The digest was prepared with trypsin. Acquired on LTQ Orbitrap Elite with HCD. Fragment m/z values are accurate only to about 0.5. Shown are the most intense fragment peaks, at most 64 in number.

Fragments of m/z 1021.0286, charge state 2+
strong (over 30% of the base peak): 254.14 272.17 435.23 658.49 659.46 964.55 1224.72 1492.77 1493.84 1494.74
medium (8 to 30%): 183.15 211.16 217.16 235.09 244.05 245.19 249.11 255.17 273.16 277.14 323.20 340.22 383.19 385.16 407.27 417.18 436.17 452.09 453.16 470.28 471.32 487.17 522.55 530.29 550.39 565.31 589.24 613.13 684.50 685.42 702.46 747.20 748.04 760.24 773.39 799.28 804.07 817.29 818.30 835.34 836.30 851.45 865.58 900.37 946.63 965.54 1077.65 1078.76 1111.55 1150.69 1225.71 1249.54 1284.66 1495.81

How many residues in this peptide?
Length: 19 residues.

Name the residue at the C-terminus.
Aspartate (D).

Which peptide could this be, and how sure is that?
IPPQNITTVIM(ox)PLGDSITD
Match probability: 0.99
Other possibilities: none

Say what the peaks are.
235.09 [y2], 435.23 [y4], 817.29 [y8], 211.16 [b2], 865.58 [b8], 1224.72 [b11], 217.16 [y2-H2O], 417.18 [y4-H2O], 589.24 [y6-H2O], 702.46 [y7-H2O], 946.63 [b9-H2O], 183.15 [a2], 550.39 [b5 or y5], 964.55 [y9 or b9], 1077.65 [b10 or y10], 436.17 [y4+i], 1225.71 [b11+i]